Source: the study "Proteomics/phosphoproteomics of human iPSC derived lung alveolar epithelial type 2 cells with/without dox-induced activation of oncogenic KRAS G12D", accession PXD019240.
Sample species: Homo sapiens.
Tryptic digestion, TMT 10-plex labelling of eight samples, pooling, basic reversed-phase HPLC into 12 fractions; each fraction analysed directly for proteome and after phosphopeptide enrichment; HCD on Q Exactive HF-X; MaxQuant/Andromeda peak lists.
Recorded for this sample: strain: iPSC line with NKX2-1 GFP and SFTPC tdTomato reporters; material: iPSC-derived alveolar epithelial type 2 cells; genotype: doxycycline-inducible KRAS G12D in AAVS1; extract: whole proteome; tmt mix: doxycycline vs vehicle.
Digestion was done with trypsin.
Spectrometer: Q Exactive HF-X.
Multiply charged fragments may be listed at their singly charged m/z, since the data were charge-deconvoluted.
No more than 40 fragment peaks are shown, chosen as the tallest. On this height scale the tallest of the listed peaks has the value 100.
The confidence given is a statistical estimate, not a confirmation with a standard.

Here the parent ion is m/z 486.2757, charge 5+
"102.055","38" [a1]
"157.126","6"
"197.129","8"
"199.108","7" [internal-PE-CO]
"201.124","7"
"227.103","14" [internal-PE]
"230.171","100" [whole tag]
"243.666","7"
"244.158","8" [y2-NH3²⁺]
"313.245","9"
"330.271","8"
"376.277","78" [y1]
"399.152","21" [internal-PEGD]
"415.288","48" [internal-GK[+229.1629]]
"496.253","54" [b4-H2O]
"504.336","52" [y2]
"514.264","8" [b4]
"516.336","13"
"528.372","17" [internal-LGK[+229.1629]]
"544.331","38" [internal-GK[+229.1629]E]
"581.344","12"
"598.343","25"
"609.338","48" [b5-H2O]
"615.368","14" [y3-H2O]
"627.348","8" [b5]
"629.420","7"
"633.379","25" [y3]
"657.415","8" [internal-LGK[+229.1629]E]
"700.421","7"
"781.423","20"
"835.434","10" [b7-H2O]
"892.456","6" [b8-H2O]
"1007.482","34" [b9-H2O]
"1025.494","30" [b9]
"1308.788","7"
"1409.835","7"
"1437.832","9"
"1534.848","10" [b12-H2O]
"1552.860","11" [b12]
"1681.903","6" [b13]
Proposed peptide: EDLRLPEGDLGK[+229.1629]EIEQK[+229.1629]
Est. probability: 0.99
Calculated mass: 2426.3422 Da; Matched intensity: 82%; Cleavages seen: 8 of 16; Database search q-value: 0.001